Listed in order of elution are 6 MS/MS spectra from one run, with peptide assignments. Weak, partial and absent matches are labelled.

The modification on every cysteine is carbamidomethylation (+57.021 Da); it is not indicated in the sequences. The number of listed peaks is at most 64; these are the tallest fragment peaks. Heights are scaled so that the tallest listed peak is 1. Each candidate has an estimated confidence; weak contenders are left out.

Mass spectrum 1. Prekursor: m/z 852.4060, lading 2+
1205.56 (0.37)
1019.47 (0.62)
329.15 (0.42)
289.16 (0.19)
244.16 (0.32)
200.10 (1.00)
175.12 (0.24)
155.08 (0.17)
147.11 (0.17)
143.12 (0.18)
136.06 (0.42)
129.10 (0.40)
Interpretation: AQEAVDAGITCLGENR - 90%
Molecular formula: C68H114N22O27S | Calculated monoisotopic mass: 1702.7944 Da | Observed mass: 1702.797 Da
Matched peaks:
175.12: y1
200.10: b2
289.16: y2
329.15: b3
1205.56: y11

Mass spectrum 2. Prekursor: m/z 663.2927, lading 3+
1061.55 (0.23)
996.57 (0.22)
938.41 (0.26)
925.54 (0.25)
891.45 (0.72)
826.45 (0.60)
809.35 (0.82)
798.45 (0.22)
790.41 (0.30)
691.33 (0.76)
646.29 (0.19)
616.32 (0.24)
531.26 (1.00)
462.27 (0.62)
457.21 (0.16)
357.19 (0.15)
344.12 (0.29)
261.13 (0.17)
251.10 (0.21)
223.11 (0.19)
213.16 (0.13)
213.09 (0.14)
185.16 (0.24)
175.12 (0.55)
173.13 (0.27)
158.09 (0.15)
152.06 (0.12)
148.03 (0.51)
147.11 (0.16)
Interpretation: NGGDILTESYEYDANGNR - 90%
Molecular formula: C82H122N24O34 | Calculated monoisotopic mass: 1986.8555 Da | Observed mass: 1986.856 Da
Matched peaks:
158.09: y1-NH3
175.12: y1
344.12: b4
457.21: b5
531.26: y5
646.29: y6
809.35: y7
938.41: y8

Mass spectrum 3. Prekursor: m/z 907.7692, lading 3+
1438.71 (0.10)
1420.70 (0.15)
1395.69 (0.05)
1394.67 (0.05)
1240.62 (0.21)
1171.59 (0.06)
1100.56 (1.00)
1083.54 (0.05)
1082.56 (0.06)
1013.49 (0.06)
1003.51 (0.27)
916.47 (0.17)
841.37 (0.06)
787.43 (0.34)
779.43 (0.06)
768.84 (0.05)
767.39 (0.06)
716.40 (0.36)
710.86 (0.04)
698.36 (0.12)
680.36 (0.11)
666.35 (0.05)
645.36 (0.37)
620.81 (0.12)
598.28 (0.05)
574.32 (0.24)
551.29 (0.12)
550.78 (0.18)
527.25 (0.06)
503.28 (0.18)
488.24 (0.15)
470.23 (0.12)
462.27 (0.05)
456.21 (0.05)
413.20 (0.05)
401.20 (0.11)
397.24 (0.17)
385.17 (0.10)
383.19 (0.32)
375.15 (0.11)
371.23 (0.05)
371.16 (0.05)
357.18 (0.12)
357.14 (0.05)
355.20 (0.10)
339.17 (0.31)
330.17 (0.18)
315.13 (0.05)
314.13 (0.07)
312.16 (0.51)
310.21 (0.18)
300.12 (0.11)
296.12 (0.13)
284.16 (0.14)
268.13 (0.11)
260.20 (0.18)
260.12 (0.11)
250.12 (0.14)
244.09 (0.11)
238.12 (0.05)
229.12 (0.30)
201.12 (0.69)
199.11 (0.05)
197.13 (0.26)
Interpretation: DITASPVLSETAPTS(+79.97)APSEAAAANEIK - 75%; else DITASPVLSET(+79.97)APTSAPSEAAAANEIK - 10%; else DITASPVLSETAPT(+79.97)SAPSEAAAANEIK - 5%; else DITASPVLS(+79.97)ETAPTSAPSEAAAANEIK - 5%
Observed mass: 2720.286 Da
Matched peaks for the leading candidate:
197.13: int(PV)
199.11: int(PT)
201.12: a2
229.12: b2
244.09: int(NE)
260.12: int(TAS)
260.20: y2
284.16: int(SPV)
296.12: int(PSE-H2O)
310.21: int(PVL)
312.16: b3-H2O
314.13: int(PSE)
315.13: int(ANE)
330.17: b3
339.17: int(NEI-H2O)
355.20: int(ASPV)
357.18: int(NEI)
371.23: y3-H2O
383.19: b4-H2O
385.17: int(APSE)
397.24: int(SPVL)
401.20: b4
456.21: int(PSEAA)
470.23: b5-H2O
488.24: b5
503.28: y4
527.25: int(PSEAAA)
550.78: y11^2
574.32: y5
620.81: y13-H3PO4^2
645.36: y6
666.35: b7-H2O
716.40: y7
768.84: y15^2
779.43: b8-H2O
787.43: y8
916.47: y9
1003.51: y10
1082.56: y11-H2O
1083.54: y11-NH3
1100.56: y11
1171.59: y12
1240.62: y13-H3PO4
1438.71: y15-H3PO4

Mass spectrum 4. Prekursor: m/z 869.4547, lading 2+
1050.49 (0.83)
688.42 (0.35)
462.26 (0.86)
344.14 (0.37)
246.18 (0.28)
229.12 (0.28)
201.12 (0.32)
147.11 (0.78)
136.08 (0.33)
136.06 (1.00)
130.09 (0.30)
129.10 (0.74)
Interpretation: LDDIGHNGLDLISEVK - 90%
Molecular formula: C75H124N20O27 | Calculated monoisotopic mass: 1736.8945 Da | Observed mass: 1736.895 Da
Matched peaks:
129.10: y1-H2O
130.09: y1-NH3
147.11: y1
201.12: a2
229.12: b2
246.18: y2
344.14: b3
462.26: y4
688.42: y6
1050.49: b10

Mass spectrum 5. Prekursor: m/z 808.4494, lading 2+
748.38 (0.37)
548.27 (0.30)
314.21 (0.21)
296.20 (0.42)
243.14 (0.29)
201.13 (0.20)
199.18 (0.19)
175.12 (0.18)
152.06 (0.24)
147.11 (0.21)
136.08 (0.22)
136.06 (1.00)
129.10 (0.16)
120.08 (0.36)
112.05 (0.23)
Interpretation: LSLIELAQSISENAK - 90%
Molecular formula: C70H122N18O25 | Calculated monoisotopic mass: 1614.8829 Da | Observed mass: 1614.884 Da
Matched peaks:
129.10: y1-H2O
147.11: y1
201.13: b2
296.20: b3-H2O
314.21: b3
548.27: y5
748.38: y7

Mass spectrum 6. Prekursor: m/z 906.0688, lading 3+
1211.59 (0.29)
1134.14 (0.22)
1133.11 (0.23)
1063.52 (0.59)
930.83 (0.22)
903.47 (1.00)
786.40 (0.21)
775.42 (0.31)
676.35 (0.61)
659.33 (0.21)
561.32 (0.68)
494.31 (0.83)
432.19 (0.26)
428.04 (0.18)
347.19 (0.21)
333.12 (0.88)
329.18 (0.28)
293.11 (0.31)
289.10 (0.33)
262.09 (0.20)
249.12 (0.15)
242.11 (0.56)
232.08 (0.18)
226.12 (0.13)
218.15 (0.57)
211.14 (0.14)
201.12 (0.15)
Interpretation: TCAVFGSGDTAYEFFCGAVDTLEAK - 90%
Molecular formula: C119H174N28O41S2 | Calculated monoisotopic mass: 2715.1833 Da | Observed mass: 2715.185 Da
Matched peaks:
201.12: y2-NH3
218.15: y2
232.08: int(CA)
262.09: b2
289.10: int(CGA)
293.11: int(YE)
329.18: y3-H2O
333.12: b3
347.19: y3
432.19: b4
561.32: y5
676.35: y6
775.42: y7
903.47: y9
1063.52: y10

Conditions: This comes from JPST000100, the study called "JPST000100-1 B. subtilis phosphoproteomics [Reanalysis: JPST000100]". Sample from Bacillus subtilis. Sample conditions: extract: phosphopeptide enrichment. Proteins were proteolysed with trypsin. The instrument in this experiment was TripleTOF 5600.